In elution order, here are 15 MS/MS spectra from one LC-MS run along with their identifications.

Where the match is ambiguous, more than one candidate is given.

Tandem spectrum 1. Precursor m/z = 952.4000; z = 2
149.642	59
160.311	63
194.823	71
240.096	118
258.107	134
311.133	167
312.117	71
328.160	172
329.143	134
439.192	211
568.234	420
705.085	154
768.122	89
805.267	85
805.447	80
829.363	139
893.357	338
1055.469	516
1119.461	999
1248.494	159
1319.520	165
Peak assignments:
b2-NH3 240.096
internal-QE 258.107
b3-NH3 311.133
b3 328.160
internal-AQE 329.143
b4-NH3 439.192
b5-NH3 568.234
y7-CH4SO 829.363
y7 893.357
y9 1119.461
y10 1248.494
y11 1319.520
Putative IDs:
1. QQAQEAEPEPESM[+15.9949]EER (good)
Monoisotopic mass: 1902.7902 Da | Intensity explained: 73% | From protein: Uncharacterized protein (CHLRE_13g567500v5, A0A2K3CZI3) | Organism: Chlamydomonas reinhardtii | Order not fixed by the main ion series: Q1-A3, Q4-E5, P8-E9, P10-R16

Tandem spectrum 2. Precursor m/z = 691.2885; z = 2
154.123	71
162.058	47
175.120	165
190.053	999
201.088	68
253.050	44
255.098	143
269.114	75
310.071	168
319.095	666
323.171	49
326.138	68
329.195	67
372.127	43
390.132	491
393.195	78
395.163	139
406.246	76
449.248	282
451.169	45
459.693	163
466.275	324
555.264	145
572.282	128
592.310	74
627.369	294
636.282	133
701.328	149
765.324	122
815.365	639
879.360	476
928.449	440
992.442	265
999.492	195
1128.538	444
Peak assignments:
a1 162.058
y1 175.120
b1 190.053
internal-EA 201.088
b2-CH4SO 255.098
b2 319.095
y3-CH4SO 329.195
b3-H2O 372.127
b3 390.132
y3 393.195
y5-CH4SO 572.282
y5 636.282
y6 765.324
y7-CH4SO 815.365
y7 879.360
y8-CH4SO 928.449
y8 992.442
Putative IDs:
1. [+42.0106]-M[+15.9949]EALNENEAM[+15.9949]R (firm)
Monoisotopic mass: 1380.5650 Da | Intensity explained: 64% | From protein: Fungal lipase-type domain-containing protein (CHLRE_14g622800v5, A0A2K3CY29) | Organism: Chlamydomonas reinhardtii | Order not fixed by the main ion series: N7-E8, A9-M10

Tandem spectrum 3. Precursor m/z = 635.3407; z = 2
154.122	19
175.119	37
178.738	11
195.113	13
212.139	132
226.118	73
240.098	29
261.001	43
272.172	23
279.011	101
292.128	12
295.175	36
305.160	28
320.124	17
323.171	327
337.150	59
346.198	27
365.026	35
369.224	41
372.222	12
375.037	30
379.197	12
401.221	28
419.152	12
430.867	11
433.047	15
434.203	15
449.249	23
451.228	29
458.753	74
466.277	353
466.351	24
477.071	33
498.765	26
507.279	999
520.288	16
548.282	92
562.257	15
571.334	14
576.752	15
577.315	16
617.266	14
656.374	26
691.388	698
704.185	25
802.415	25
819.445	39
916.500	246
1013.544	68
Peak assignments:
y1 175.119
internal-PP 195.113
internal-QP 226.118
b2-NH3 240.098
y2 272.172
internal-QPP 323.171
b3-NH3 337.150
y6(2+) 346.198
y3 369.224
b4-NH3 434.203
y4-NH3 449.249
b4 451.228
y8(2+) 458.753
y4 466.277
y9-NH3(2+) 498.765
y9(2+) 507.279
internal-PPQPQ 548.282
b5-NH3 562.257
y6 691.388
y7-NH3 802.415
y7 819.445
y8 916.500
y9 1013.544
Putative IDs:
1. QQPPQPQPPPR (firm)
Monoisotopic mass: 1268.6626 Da | Intensity explained: 82% | From protein: RRM domain-containing protein (CHLRE_10g462250v5, A0A2K3DBZ4) | Organism: Chlamydomonas reinhardtii | Order not fixed by the main ion series: P6-Q7

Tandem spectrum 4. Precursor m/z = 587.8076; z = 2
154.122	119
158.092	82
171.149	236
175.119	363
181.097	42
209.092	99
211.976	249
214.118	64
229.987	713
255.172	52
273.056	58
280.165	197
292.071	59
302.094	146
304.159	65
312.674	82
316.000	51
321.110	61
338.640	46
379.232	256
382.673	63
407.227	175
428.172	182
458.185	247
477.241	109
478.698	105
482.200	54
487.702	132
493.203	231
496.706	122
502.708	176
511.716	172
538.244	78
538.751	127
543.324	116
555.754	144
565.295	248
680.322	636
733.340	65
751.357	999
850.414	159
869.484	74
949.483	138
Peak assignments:
y1-NH3 158.092
y1 175.119
b2-NH3 209.092
b4-NH3 407.227
y5 565.295
y6 680.322
y7-H2O 733.340
y7 751.357
y8 850.414
y9 949.483
Putative IDs:
1. QPVVADTTTSR (firm)
Monoisotopic mass: 1173.5990 Da | Intensity explained: 39% | From protein: ATP-binding cassette half-transporter cadmium sensitive 1 (Cds1, Q6VTH1) | Organism: Chlamydomonas reinhardtii | Order not fixed by the main ion series: Q1-P2, T7-S10

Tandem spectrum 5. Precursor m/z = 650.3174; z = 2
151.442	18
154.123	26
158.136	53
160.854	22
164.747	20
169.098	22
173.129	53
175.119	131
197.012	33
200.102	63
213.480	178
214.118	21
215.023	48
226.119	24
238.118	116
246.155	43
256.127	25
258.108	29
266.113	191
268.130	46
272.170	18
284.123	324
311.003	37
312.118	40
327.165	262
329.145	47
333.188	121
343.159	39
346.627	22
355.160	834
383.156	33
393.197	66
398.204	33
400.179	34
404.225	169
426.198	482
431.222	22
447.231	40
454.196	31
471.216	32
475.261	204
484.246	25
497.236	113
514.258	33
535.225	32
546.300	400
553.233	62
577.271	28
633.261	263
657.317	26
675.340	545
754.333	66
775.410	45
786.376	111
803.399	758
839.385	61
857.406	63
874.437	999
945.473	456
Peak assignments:
y1 175.119
internal-AQ 200.102
internal-AAA 214.118
y2 246.155
a3 256.127
internal-QE 258.108
b3-H2O 266.113
b3 284.123
a4 327.165
internal-AQE 329.145
y3 333.188
internal-EAAA 343.159
b4 355.160
y8-H2O(2+) 393.197
a5 398.204
internal-AAQE 400.179
y4 404.225
b5 426.198
y5 475.261
b6 497.236
y6 546.300
y7 675.340
b8 754.333
y8-NH3 786.376
y8 803.399
y9-NH3 857.406
y9 874.437
y10 945.473
Putative IDs:
1. [-17.0265]-QTAAAAQEAAASAR (firm)
Monoisotopic mass: 1298.6215 Da | Intensity explained: 81% | From protein: TATA element modulatory factor 1 TATA binding domain-containing protein (CHLRE_03g187000v5, A0A2K3DY39) | Organism: Chlamydomonas reinhardtii | Order not fixed by the main ion series: Q1-A3

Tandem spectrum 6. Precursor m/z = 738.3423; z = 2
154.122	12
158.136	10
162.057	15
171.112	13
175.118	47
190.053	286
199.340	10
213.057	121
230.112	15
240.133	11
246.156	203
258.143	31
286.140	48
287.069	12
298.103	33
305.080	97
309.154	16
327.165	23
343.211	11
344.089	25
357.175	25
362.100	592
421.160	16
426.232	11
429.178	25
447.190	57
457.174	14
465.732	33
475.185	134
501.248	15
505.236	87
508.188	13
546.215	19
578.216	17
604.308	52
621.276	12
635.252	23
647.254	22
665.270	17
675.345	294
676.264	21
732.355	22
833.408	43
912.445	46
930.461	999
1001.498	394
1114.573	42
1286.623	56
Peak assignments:
a1 162.057
internal-GL 171.112
y1 175.118
b1 190.053
internal-TQ 230.112
y2 246.156
internal-DGL 286.140
b2-H2O 287.069
b3-CH4SO 298.103
b2 305.080
internal-PTQ-H2O 309.154
internal-PTQ 327.165
b3-H2O 344.089
internal-DGLA 357.175
b3 362.100
internal-PTQV 426.232
a4 447.190
b4-H2O 457.174
y9(2+) 465.732
b4 475.185
y10(2+) 501.248
y5 505.236
b5 546.215
y6 604.308
y7 732.355
y8 833.408
y9-H2O 912.445
y9 930.461
y10 1001.498
y11 1114.573
y13 1286.623
Putative IDs:
1. [+42.0106]-M[+15.9949]DGLAPTQVGSDAR (firm)
Monoisotopic mass: 1474.6722 Da | Intensity explained: 84% | From protein: Uncharacterized protein (CHLRE_16g686552v5, A0A2K3CUP5) | Organism: Chlamydomonas reinhardtii | Order not fixed by the main ion series: G10-D12

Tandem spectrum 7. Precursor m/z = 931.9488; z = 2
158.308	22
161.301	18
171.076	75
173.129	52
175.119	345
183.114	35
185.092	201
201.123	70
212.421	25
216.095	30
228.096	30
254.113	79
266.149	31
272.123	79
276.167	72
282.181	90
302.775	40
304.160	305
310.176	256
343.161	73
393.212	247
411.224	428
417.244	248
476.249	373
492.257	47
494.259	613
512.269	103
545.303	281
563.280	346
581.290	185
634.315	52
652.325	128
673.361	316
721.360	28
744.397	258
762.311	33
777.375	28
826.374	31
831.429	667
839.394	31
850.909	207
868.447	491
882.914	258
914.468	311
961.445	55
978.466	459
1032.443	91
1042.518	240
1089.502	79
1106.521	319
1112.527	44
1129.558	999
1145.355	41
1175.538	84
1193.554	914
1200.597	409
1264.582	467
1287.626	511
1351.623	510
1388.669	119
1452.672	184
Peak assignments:
internal-VT-CO 173.129
y1 175.119
a2 183.114
internal-VT 201.123
internal-SQ 216.095
a3 282.181
y2 304.160
b3 310.176
b4-H2O 393.212
b4 411.224
y3 417.244
b5-H2O 494.259
b5 512.269
y4 545.303
b6-H2O 581.290
b7-H2O 652.325
y5 673.361
y6 744.397
y7 831.429
y8-CH4SO 914.468
y8-NH3 961.445
y8 978.466
y9-CH4SO 1042.518
y9-NH3 1089.502
y9 1106.521
y10-CH4SO 1129.558
y10-H2O 1175.538
y10 1193.554
y11-CH4SO 1200.597
y11 1264.582
y12-CH4SO 1287.626
y12 1351.623
y13-CH4SO 1388.669
y13 1452.672
Putative IDs:
1. [-17.0265]-QVVTTSASQM[+15.9949]SAQQLER (firm)
Monoisotopic mass: 1861.8840 Da | Intensity explained: 78% | Order not fixed by the main ion series: Q1-V3

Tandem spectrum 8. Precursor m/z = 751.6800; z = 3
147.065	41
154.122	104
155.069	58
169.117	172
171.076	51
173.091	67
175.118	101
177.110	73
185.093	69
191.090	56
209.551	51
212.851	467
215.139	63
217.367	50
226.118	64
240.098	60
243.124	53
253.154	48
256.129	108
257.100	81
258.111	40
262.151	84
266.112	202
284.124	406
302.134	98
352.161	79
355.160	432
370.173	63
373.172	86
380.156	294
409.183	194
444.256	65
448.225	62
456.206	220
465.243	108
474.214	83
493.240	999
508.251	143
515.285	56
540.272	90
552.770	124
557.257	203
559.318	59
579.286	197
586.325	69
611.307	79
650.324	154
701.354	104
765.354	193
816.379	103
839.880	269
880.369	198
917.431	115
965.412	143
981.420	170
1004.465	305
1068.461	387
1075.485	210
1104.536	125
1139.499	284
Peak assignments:
a2 173.091
y1 175.118
internal-PAG 226.118
y2 262.151
b3-H2O 284.124
b3 302.134
b4-H2O 355.160
b4 373.172
y3 409.183
y4-CH4SO 444.256
b5-H2O 456.206
b5 474.214
y4 508.251
b6-H2O 557.257
y5 579.286
y6-CH4SO 586.325
y6 650.324
y7-CH4SO 701.354
y7 765.354
y8-CH4SO 816.379
y18(2+) 839.880
y8 880.369
y9-CH4SO 917.431
y9 981.420
y10 1068.461
y11 1139.499
Putative IDs:
1. [+42.0106]-ASTATTPAGGSGLASTDDAAVM[+15.9949]SR (firm)
Monoisotopic mass: 2252.0227 Da | Intensity explained: 49% | From protein: ATP-dependent (S)-NAD(P)H-hydrate dehydratase (CHLRE_05g234664v5, A0A2K3DSP5) | Organism: Chlamydomonas reinhardtii | Order not fixed by the main ion series: A1-T3, P7-L13

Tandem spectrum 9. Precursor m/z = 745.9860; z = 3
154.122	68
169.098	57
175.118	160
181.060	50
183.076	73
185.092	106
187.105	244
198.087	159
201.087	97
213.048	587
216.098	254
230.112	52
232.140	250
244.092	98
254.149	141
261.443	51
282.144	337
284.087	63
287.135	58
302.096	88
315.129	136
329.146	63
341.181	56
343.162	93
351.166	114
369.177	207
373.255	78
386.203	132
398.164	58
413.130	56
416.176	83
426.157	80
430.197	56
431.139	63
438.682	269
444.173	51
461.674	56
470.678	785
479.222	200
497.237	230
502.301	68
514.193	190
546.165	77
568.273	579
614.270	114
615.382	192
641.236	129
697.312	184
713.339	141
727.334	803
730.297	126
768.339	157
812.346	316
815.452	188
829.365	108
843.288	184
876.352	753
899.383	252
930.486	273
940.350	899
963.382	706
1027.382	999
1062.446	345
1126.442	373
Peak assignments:
y1 175.118
b2 183.076
internal-SP 185.092
internal-SQ-H2O 198.087
internal-AE 201.087
internal-SQ 216.098
y2 232.140
internal-GAD 244.092
a3 254.149
b3 282.144
internal-SQA 287.135
internal-AGAD 315.129
internal-QAE 329.146
a4 341.181
internal-GADV 343.162
b4-H2O 351.166
b4 369.177
internal-AVSQ 386.203
internal-SQAE 416.176
y8-H2O(2+) 461.674
y8(2+) 470.678
b5-H2O 479.222
b5 497.237
y9(2+) 514.193
b6 568.273
y5 641.236
b7 697.312
b8 768.339
y7 843.288
y8-CH4SO 876.352
y8 940.350
y9-CH4SO 963.382
y9 1027.382
y10-CH4SO 1062.446
y10 1126.442
Putative IDs:
1. [-17.0265]-QAVSQAEAGADVVSPSDM[+15.9949]M[+15.9949]DGR (firm)
Monoisotopic mass: 2234.9420 Da | Intensity explained: 67% | Order not fixed by the main ion series: Q1-A2, G9-V12, S16-D17, M18-D20

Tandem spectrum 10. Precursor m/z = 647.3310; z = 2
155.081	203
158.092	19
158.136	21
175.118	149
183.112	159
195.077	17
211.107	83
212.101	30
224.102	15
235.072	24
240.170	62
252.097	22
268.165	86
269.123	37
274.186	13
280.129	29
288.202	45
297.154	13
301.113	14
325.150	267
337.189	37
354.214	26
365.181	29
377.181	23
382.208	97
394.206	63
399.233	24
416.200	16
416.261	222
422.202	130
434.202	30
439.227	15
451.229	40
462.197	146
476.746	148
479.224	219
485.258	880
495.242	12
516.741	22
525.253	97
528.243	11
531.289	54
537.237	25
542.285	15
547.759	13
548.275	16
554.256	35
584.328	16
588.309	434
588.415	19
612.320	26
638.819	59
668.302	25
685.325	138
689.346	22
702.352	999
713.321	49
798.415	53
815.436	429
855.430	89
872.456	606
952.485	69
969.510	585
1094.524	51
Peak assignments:
internal-PG 155.081
y1-NH3 158.092
y1 175.118
a2 183.112
b2 211.107
internal-NP 212.101
internal-PGL 268.165
internal-NPG 269.123
y2 288.202
a3 297.154
internal-GDQ 301.113
b3 325.150
internal-NPGL 382.208
a4 394.206
y3-NH3 399.233
y3 416.261
b4 422.202
internal-PGLNG 439.227
a5 451.229
b5-NH3 462.197
y9-NH3(2+) 476.746
b5 479.224
y9(2+) 485.258
y4 531.289
y10(2+) 542.285
internal-PGLNGD 554.256
y5 588.309
prec-NH3(2+) 638.819
y6-NH3 685.325
y6 702.352
y7-NH3 798.415
y7 815.436
y8-NH3 855.430
y8 872.456
y9-NH3 952.485
y9 969.510
Putative IDs:
1. [-17.0265]-QVNPGLNGDQIR (firm)
Monoisotopic mass: 1292.6473 Da | Intensity explained: 90% | From protein: Uncharacterized protein (CHLRE_06g270750v5, A0A2K3DND3) | Organism: Chlamydomonas reinhardtii | Order not fixed by the main ion series: Q1-V2

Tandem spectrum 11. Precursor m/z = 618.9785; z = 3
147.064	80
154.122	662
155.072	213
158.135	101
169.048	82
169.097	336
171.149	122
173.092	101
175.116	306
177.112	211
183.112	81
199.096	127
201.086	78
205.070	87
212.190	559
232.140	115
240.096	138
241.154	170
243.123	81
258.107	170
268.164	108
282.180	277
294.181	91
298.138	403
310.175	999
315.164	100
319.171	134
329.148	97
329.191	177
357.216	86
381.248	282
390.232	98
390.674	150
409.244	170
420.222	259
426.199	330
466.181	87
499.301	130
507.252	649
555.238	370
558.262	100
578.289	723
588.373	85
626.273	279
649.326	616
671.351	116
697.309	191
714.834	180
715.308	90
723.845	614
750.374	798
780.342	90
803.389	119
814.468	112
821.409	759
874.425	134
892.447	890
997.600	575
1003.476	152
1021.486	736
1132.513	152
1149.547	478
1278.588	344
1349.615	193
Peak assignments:
internal-PA 169.097
internal-AT 173.092
y1 175.116
a2 183.112
internal-AE 201.086
y2 232.140
internal-EQ-H2O 240.096
internal-EQ 258.107
internal-VPA 268.164
a3 282.180
internal-PAE 298.138
b3 310.175
internal-AATA 315.164
y3 319.171
internal-AEQ 329.148
a4 381.248
b4 409.244
y4 420.222
internal-PAEQ 426.199
y5 507.252
internal-PAEQE 555.238
y6 578.289
internal-PAEQEA 626.273
y7 649.326
y15-H2O(2+) 714.834
y15(2+) 723.845
y8 750.374
y9-H2O 803.389
y9 821.409
y10-H2O 874.425
y10 892.447
y11-H2O 1003.476
y11 1021.486
y12-NH3 1132.513
y12 1149.547
y13 1278.588
y14 1349.615
Putative IDs:
1. [-17.0265]-QVVVPAEQEAATAASTSGR (firm)
Monoisotopic mass: 1853.9119 Da | Intensity explained: 73% | From protein: Serine aminopeptidase S33 domain-containing protein (CHLRE_17g718600v5, A0A2K3CQ50) | Organism: Chlamydomonas reinhardtii | Order not fixed by the main ion series: Q1-V3

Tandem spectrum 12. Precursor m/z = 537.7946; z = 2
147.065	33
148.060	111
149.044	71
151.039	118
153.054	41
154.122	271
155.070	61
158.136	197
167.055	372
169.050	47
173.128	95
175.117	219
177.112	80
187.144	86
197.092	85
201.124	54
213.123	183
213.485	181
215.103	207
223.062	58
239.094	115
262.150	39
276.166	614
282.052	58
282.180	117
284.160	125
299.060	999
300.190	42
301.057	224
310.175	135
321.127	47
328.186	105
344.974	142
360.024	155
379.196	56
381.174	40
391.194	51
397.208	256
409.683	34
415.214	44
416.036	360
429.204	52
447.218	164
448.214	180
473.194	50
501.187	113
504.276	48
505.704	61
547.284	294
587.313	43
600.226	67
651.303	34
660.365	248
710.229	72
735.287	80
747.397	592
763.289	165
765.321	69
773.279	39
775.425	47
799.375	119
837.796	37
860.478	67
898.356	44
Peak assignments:
y1 175.117
b2-H2O 197.092
b2 215.103
y2 276.166
a3 300.190
b3-H2O 310.175
b3 328.186
y3 391.194
b4-H2O 397.208
b4 415.214
y4 448.214
y5 547.284
y6 660.365
y7 747.397
y8 860.478
Putative IDs:
1. [+42.0106]-ATLSIVGDTR (firm)
Monoisotopic mass: 1073.5717 Da | Intensity explained: 35% | From protein: Uncharacterized protein (CHLRE_08g368100v5, A0A2K3DH12) | Organism: Chlamydomonas reinhardtii | Order not fixed by the main ion series: A1-T2

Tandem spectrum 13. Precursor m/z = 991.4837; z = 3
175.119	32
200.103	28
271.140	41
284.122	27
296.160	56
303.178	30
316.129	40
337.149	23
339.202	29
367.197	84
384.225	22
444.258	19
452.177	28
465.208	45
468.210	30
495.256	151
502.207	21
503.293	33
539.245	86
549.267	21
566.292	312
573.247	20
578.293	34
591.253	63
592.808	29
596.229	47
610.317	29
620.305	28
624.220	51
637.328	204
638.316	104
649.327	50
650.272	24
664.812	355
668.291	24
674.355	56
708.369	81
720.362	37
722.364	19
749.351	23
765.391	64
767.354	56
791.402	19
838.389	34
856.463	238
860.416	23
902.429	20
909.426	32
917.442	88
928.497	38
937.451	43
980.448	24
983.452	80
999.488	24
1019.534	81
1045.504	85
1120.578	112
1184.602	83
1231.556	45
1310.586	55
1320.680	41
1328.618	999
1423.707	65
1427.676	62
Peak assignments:
y1 175.119
internal-AQ 200.103
internal-AAQ 271.140
internal-GPE 284.122
b3 296.160
y3 303.178
a4 339.202
b4 367.197
internal-LAAQ 384.225
internal-PSGPE 468.210
b5 495.256
y5 503.293
internal-PSGPEA 539.245
b6-NH3 549.267
b6 566.292
b7-NH3 620.305
b7 637.328
y15(2+) 664.812
y7 674.355
b8 708.369
b9 765.391
y9 860.416
y10 917.442
y12 1045.504
y14 1231.556
y15 1328.618
y16 1427.676
Putative IDs:
1. [-17.0265]-QLAAQAAAGIEPSGPEAVPGEGAGGEGNTVAGR (firm)
Monoisotopic mass: 2971.4272 Da | Intensity explained: 63% | From protein: Exonuclease domain-containing protein (CHLRE_14g610663v5, A0A2K3CX82) | Organism: Chlamydomonas reinhardtii | Order not fixed by the main ion series: Q1-A3, I10-A17, G20-E21, G22-A23, G25-E26, G27-N28, T29-V30, A31-G32

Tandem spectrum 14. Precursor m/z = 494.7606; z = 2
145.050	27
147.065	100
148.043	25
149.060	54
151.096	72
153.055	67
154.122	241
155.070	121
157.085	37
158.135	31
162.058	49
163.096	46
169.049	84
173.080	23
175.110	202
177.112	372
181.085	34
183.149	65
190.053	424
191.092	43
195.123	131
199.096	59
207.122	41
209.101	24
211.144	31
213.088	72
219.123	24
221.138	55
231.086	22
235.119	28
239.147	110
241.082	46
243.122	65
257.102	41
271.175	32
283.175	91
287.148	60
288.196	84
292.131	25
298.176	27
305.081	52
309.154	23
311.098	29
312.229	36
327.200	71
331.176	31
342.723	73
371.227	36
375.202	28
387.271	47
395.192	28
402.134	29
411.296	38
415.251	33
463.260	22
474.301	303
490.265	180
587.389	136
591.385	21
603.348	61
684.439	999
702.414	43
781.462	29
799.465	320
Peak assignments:
a1 162.058
internal-PL-CO 183.149
b1 190.053
internal-PL 211.144
internal-DP 213.088
b2-CH4SO 241.082
y2-NH3 271.175
internal-PLS 298.176
b2 305.081
y6(2+) 342.723
y3 387.271
b3 402.134
y4 474.301
y5 587.389
y6 684.439
y7-H2O 781.462
y7 799.465
Putative IDs:
1. [+42.0106]-M[+15.9949]DPLSVLR (firm)
Monoisotopic mass: 987.5059 Da | Intensity explained: 47% | From protein: Uncharacterized protein (CHLRE_02g104550v5, A0A2K3E2J1) | Organism: Chlamydomonas reinhardtii | Order not fixed by the main ion series: V6-R8

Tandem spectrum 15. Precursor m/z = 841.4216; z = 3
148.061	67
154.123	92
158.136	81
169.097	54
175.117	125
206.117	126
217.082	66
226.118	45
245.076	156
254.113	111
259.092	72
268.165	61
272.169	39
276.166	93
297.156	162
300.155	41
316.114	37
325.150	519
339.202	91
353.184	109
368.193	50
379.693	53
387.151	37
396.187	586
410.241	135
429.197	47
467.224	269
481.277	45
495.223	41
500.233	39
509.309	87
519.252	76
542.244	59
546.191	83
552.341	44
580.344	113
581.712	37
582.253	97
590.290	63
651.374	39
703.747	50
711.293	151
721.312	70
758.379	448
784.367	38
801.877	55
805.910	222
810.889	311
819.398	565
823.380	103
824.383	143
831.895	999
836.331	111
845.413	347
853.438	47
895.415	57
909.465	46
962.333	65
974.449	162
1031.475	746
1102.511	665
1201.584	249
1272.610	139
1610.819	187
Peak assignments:
internal-AP 169.097
y1 175.117
internal-ES 217.082
internal-DE 245.076
b3-NH3 254.113
internal-PLG 268.165
y2 276.166
internal-PAAG 297.156
internal-ADE 316.114
b4-NH3 325.150
internal-APLG 339.202
y8(2+) 379.693
internal-AADE 387.151
b5-NH3 396.187
internal-PLGAA 410.241
internal-ADEL 429.197
b6-NH3 467.224
internal-PLGAAV 509.309
y5 519.252
b7-NH3 582.253
y6 590.290
b8-NH3 711.293
y8 758.379
y18(2+) 805.910
b9-NH3 824.383
y9 845.413
b10-NH3 895.415
y10 974.449
y11 1031.475
y12 1102.511
y13 1201.584
y14 1272.610
y18 1610.819
Putative IDs:
1. QAAAAADELAPLGAAVAGESPAAGGETR (good)
Monoisotopic mass: 2521.2409 Da | Intensity explained: 64% | From protein: DAGKc domain-containing protein (CHLRE_10g448650v5, A0A2K3DB02) | Organism: Chlamydomonas reinhardtii | Order not fixed by the main ion series: Q1-A10, P11-A14, P21-A22, G24-E26

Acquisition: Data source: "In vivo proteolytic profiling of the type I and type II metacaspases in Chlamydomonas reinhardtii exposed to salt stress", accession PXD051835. Taxon: Chlamydomonas reinhardtii. The digestion used trypsin. Instrument of acquisition: Q Exactive HF.